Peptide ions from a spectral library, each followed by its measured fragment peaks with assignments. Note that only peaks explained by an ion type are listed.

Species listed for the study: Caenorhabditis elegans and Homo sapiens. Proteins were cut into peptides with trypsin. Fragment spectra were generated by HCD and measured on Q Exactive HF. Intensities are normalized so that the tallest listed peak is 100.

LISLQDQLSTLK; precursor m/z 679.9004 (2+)
#1 (101.072 : 16) imm. Q
#2 (129.103 : 21) y1-H2O
#3 (130.087 : 16) y1-NH3
#4 (147.113 : 27) y1
#5 (199.181 : 100) a2
#6 (227.176 : 32) b2
#7 (260.196 : 10) y2
#8 (296.196 : 12) b3-H2O
#9 (314.208 : 11) b3
#10 (361.245 : 5) y3
#11 (448.278 : 14) y4
#12 (561.362 : 6) y5
#13 (804.450 : 14) y7
#14 (915.485 : 7) y8-NH3
#15 (932.505 : 15) y8
#16 (1045.587 : 9) y9
#17 (1132.624 : 27) y10
Posterior probability: 0.99